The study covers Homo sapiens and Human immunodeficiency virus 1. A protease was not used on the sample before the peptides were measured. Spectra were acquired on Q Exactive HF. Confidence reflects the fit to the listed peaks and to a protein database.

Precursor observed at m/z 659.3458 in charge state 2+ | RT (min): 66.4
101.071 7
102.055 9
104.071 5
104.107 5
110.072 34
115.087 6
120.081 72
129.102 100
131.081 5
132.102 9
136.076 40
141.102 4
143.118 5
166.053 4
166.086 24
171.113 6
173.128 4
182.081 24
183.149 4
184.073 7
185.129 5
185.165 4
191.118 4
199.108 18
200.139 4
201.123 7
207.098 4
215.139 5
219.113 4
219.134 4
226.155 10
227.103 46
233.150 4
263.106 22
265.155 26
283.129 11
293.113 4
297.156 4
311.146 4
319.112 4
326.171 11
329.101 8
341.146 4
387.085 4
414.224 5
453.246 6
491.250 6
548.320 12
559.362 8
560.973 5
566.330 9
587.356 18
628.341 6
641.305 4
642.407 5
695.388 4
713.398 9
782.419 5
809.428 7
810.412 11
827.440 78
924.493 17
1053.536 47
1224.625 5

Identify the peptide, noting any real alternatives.
- LTHTIFNPEVF (very strong, 99%)

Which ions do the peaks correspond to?
* 827.440 = b7
* 120.081 = immonium F
* 1053.536 = b9
* 227.103 = int(PE)
* 110.072 = immonium H
* 265.155 = y2
* 166.086 = y1
* 199.108 = int(PE-CO)
* 924.493 = b8
* 548.320 = b5-H2O
* 810.412 = b7-NH3
* 326.171 = int(PEV)
* 102.055 = immonium E
* 713.398 = b6
* 566.330 = b5
* 809.428 = b7-H2O
* 453.246 = b4
* 491.250 = y4
* 215.139 = b2
* 414.224 = b7^2
* 341.146 = int(NPE)
* 695.388 = b6-H2O

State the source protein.
Nuclear factor NF-kappa-B p105 subunit (NFKB1, P19838, Homo sapiens), residues 21 to 31.

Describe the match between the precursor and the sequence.
Theoretical m/z 659.3455; mass error +0.4 ppm.

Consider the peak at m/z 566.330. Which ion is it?
The peak at m/z 566.330 comes from b5, that is, the first 5 residues (LTHTI), charge 1+.

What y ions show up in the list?
y1, y2 and y4.